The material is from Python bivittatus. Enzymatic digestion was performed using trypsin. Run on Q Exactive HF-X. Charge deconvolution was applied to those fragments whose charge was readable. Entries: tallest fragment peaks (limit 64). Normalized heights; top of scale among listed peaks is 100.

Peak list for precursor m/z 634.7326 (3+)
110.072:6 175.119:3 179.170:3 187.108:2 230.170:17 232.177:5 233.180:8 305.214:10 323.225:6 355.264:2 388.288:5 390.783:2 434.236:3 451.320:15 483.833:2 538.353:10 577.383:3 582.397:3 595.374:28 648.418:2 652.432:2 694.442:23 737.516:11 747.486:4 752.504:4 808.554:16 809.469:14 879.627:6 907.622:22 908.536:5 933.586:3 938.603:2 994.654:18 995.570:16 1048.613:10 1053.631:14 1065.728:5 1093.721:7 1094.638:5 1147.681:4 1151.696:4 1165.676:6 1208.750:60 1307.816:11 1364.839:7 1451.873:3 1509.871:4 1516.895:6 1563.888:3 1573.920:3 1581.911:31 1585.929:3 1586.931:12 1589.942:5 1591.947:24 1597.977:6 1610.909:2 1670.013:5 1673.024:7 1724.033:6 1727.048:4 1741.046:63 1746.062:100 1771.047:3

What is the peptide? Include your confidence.
* [+304.2071]-K[+304.2071]AVSVDVGSK[+304.2071] [99%]

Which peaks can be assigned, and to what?
m/z 1208.750: b6
m/z 595.374: y3
m/z 694.442: y4
m/z 907.622: b3
m/z 994.654: b4
m/z 808.554: b2
m/z 995.570: y7
m/z 451.320: y1
m/z 809.469: y5
m/z 1307.816: b7
m/z 737.516: b1
m/z 305.214: tag ion
m/z 538.353: y2
m/z 1093.721: b5
m/z 1364.839: b8
m/z 1165.676: y9
m/z 879.627: a3
m/z 1065.728: a5
m/z 908.536: y6
m/z 1094.638: y8
m/z 1451.873: b9
m/z 187.108: VS internal